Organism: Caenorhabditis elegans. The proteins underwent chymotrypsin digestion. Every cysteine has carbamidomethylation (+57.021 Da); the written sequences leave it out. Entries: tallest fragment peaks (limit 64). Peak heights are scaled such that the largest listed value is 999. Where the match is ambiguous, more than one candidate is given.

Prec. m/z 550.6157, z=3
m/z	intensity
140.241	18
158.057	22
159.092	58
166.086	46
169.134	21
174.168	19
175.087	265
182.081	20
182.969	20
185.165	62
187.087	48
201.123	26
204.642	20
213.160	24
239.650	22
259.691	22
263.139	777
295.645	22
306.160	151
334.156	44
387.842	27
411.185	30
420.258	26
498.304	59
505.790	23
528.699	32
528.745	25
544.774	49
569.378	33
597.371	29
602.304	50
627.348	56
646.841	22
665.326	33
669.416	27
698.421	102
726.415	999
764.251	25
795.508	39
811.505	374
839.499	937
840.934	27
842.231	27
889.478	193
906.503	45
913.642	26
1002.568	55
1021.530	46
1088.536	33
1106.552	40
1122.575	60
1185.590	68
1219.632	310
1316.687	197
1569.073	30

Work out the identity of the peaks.
- y5, 665.33
- y7, 906.50
- y8, 1021.53
- y9, 1122.58
- y10, 1219.63
- y11, 1316.69
- b2, 334.16
- y7-NH3, 889.48
- a2, 306.16
- immonium W, 159.09

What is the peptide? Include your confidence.
FWPPTDKIRFDDL
Conf.: confident

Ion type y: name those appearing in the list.
y5, y7, y8, y9, y10 and y11.